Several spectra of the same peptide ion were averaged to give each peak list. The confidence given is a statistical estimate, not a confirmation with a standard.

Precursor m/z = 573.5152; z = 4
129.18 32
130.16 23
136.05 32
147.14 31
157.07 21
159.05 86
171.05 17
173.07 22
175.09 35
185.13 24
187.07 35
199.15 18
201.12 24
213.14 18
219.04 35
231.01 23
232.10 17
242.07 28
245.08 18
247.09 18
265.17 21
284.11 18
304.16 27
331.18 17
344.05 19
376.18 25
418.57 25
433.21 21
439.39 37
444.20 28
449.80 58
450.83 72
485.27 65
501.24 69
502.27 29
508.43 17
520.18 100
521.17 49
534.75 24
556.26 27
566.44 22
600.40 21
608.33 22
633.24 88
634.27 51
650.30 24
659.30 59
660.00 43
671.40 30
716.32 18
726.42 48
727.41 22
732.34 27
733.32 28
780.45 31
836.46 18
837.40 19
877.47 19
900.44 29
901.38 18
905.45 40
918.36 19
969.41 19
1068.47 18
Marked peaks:
m/z 129.18: a1
m/z 157.07: y1-H2O
m/z 175.09: y1
m/z 304.16: y2
m/z 376.18: b6++
m/z 433.21: y3
m/z 449.80: b7++
m/z 485.27: b8++
m/z 520.18: y4
m/z 534.75: b9++
m/z 608.33: b10++ or a5
m/z 633.24: y5
m/z 732.34: y6
m/z 733.32: b6-H2O
m/z 780.45: b14++
m/z 900.44: y8-H2O
m/z 901.38: y8-H2O 13C
m/z 918.36: y8
m/z 969.41: b8
m/z 1068.47: b9
Best candidate: RHNLDDM[Oxidation]AVM[Oxidation]TGGEVISEER (confidence 0.99)
Modifications: oxidation on M7 and oxidation on M10; Theoretical neutral mass: 2290.0318 Da; Residues the ladder does not order: R1-D6, M10-G12, G13-E14

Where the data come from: This sample is of Zea mays origin. Precursors were fragmented using HCD. MS2 resolution: low (0.5 m/z tolerance).